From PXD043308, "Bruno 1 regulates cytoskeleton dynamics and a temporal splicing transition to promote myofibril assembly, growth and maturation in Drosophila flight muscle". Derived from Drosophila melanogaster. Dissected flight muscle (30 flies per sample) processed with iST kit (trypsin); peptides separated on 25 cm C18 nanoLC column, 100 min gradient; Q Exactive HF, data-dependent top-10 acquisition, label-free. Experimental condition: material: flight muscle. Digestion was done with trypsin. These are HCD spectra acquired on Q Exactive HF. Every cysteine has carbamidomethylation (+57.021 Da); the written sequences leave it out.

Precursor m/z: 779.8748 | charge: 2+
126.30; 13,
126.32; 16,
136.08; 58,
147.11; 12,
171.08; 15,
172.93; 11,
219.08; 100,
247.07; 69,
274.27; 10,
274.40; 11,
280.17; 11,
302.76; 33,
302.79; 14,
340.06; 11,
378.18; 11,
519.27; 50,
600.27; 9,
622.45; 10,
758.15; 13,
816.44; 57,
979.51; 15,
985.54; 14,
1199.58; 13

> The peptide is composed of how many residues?
12 residues in total.

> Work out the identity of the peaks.
136.08 [imm(Y)]; 147.11 [y1]; 219.08 [a2]; 247.07 [b2]; 519.27 [y3]; 816.44 [y6]; 979.51 [y7]; 1199.58 [y9]

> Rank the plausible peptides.
* DMIGYYPTVWWK - 99%

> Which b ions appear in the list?
b2.

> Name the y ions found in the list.
y1, y3, y6, y7 and y9.